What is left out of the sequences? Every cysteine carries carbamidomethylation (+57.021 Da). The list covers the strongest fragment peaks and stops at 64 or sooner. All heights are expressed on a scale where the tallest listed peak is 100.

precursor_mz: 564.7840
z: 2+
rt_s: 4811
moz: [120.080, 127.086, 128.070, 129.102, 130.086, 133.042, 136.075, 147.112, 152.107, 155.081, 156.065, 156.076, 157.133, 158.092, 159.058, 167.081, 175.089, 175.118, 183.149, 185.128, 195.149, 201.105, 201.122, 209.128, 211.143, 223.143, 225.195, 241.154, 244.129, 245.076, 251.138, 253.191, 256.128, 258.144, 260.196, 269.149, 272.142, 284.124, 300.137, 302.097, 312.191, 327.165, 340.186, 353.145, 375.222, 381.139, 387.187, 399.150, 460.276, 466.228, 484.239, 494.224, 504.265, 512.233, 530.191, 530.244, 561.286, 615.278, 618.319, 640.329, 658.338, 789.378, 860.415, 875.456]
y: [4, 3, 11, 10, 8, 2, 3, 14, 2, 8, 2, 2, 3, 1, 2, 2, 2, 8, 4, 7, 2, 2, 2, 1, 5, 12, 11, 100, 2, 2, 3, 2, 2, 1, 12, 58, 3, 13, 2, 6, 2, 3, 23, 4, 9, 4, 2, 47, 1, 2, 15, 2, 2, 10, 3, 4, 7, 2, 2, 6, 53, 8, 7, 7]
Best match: [Delta:H(2)C(2)]-ELAMPGEDLK - 90%
Explained intensity: 78% | Bond coverage: 9 of 9 | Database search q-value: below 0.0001 | Source protein: Elongation factor Tu, mitochondrial (TUFM, P49411) | Protein positions: 399-408 | Species: Homo sapiens
Assignments:
147.112 y1+
260.196 y2+
375.222 y3+
504.265 y4+
561.286 y5+
658.338 y6+
789.378 y7+
860.415 y8+
156.065 b1+
269.149 b2+
340.186 b3+
129.102 y1-H2O+
130.086 y1-NH3+
272.142 y5-H2O++
640.329 y6-H2O+
251.138 b2-H2O+
128.070 a1+
241.154 a2+
312.191 a3+
127.086 int. PG-CO
155.081 int. PG
157.133 int. LA-CO
185.128 int. LA
245.076 int. ED
284.124 int. PGE
300.137 int. AMP
302.097 int. GED
399.150 int. PGED
512.233 int. PGEDL

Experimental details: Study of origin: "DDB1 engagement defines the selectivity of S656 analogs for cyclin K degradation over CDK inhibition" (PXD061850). Organism: Homo sapiens. Cleavage enzyme: trypsin. Instrument: Q Exactive HF, HCD.